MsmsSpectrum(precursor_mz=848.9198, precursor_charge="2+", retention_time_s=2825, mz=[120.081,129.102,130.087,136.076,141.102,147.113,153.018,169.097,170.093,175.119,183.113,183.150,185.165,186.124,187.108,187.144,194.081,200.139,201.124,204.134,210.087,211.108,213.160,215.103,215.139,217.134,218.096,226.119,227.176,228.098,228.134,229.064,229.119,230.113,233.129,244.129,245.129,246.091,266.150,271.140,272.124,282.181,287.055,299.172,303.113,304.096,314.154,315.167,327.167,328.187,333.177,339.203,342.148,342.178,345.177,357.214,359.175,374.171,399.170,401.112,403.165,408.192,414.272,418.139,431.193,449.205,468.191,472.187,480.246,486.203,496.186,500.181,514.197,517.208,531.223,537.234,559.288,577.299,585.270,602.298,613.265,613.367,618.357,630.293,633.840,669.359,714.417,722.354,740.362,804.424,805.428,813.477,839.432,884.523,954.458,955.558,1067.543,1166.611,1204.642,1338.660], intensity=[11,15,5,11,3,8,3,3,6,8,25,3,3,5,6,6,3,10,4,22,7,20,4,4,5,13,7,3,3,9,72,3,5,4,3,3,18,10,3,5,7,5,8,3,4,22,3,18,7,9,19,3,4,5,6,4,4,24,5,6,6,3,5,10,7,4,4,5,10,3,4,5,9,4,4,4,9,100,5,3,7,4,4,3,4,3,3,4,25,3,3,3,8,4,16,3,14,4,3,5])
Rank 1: LNMGDVIDVYPFEGK, 99%
Formula: C77H117N17O24S; Monoisotopic mass: 1695.8178 Da; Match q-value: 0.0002; Protein match: Aconitate hydratase B (acnB, A0AAW4BFE4); Location: 301-315; Precursor neutral mass: 1695.825 Da; Order not fixed by the main ion series: L1-N2, G4-D5
Annotated peaks: {"immonium F": 120.081, "y1-H2O": 129.102, "y1-NH3": 130.087, "immonium Y": 136.076, "y1": 147.113, "int VI-CO": 185.165, "y2-H2O": 186.124, "y2-NH3": 187.108, "a2": 200.139, "int ID-CO": 201.124, "y2": 204.134, "b2-NH3": 211.108, "int VI": 213.160, "int DV": 215.103, "int PF-CO": 217.134, "int NM-CO": 218.096, "b2": 228.134, "int ID": 229.119, "int PF": 245.129, "int NM": 246.091, "int GDV": 272.124, "int NMG": 303.113, "int MGD": 304.096, "y3-H2O": 315.167, "int DVI": 328.187, "y3": 333.177, "b3-NH3": 342.148, "b3": 359.175, "int PFE": 374.171, "b4-NH3": 399.170, "int MGDV": 403.165, "int YPF": 408.192, "int NMGD": 418.139, "int PFEG": 431.193, "y4": 480.246, "b5-NH3": 514.197, "b5": 531.223, "int YPFE": 537.234, "y5-H2O": 559.288, "y5": 577.299, "a6": 602.298, "b6-NH3": 613.265, "b6": 630.293, "y6-H2O": 722.354, "y6": 740.362, "y7": 839.432, "y8": 954.458, "y9": 1067.543, "y10": 1166.611, "y12": 1338.660}

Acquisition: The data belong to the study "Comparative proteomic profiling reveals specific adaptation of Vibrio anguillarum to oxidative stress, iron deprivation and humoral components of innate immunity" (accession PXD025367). The specimen is from Vibrio anguillarum. Digestion: trypsin. Instrument used: Q Exactive. Fragmentation used: HCD.